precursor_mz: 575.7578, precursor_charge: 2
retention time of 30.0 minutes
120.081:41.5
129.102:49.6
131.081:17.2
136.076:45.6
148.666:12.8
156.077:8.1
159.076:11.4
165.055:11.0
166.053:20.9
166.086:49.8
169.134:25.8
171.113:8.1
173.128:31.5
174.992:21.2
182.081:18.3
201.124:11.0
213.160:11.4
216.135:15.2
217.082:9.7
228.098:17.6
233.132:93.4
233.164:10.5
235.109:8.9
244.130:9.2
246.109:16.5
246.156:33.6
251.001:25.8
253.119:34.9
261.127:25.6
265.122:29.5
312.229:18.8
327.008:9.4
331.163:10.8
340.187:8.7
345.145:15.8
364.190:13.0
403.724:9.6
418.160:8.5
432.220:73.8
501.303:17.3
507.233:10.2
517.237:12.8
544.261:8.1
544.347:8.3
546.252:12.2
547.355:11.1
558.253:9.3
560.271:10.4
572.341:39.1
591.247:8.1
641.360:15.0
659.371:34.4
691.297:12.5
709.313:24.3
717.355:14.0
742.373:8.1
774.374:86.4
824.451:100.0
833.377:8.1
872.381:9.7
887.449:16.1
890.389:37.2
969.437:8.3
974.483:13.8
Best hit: M[Oxidation]LGGTDSKYY (confidence 99%)
Elemental formula: C50H75N11O18S; Monoisotopic mass: 1149.5012 Da; Error: -0.2 ppm; Share of listed intensity explained: 20%; Backbone bonds with an ion: 5 of 9; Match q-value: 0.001
Ions assigned:
120.081:41.5 <n/a>
129.102:49.6 <n/a>
131.081:17.2 <n/a>
136.076:45.6 <Imm-Y>
148.666:12.8 <n/a>
156.077:8.1 <n/a>
159.076:11.4 <n/a>
165.055:11.0 <n/a>
166.053:20.9 <n/a>
166.086:49.8 <n/a>
169.134:25.8 <n/a>
171.113:8.1 <n/a>
173.128:31.5 <n/a>
174.992:21.2 <n/a>
182.081:18.3 <y1>
201.124:11.0 <n/a>
213.160:11.4 <n/a>
216.135:15.2 <n/a>
217.082:9.7 <n/a>
228.098:17.6 <n/a>
233.132:93.4 <a2>
233.164:10.5 <n/a>
235.109:8.9 <n/a>
244.130:9.2 <n/a>
246.109:16.5 <n/a>
246.156:33.6 <n/a>
251.001:25.8 <n/a>
253.119:34.9 <n/a>
261.127:25.6 <b2>
265.122:29.5 <n/a>
312.229:18.8 <n/a>
327.008:9.4 <n/a>
331.163:10.8 <n/a>
340.187:8.7 <n/a>
345.145:15.8 <y2>
364.190:13.0 <n/a>
403.724:9.6 <n/a>
418.160:8.5 <n/a>
432.220:73.8 <n/a>
501.303:17.3 <n/a>
507.233:10.2 <n/a>
517.237:12.8 <n/a>
544.261:8.1 <n/a>
544.347:8.3 <n/a>
546.252:12.2 <n/a>
547.355:11.1 <n/a>
558.253:9.3 <n/a>
560.271:10.4 <y4>
572.341:39.1 <n/a>
591.247:8.1 <b6>
641.360:15.0 <n/a>
659.371:34.4 <n/a>
691.297:12.5 <n/a>
709.313:24.3 <n/a>
717.355:14.0 <n/a>
742.373:8.1 <b8-CH4SO>
774.374:86.4 <n/a>
824.451:100.0 <n/a>
833.377:8.1 <y7>
872.381:9.7 <y8-H2O>
887.449:16.1 <n/a>
890.389:37.2 <y8>
969.437:8.3 <b9>
974.483:13.8 <n/a>

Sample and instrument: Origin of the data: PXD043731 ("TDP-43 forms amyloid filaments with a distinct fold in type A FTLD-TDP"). Species sampled: Homo sapiens. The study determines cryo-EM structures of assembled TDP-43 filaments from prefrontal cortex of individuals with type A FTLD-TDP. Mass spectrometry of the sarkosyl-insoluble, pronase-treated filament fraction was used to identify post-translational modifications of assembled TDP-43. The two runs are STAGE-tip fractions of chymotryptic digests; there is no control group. Proteins were digested with chymotrypsin. The peptide ions were fragmented by HCD; the mass spectrometer was Orbitrap Eclipse.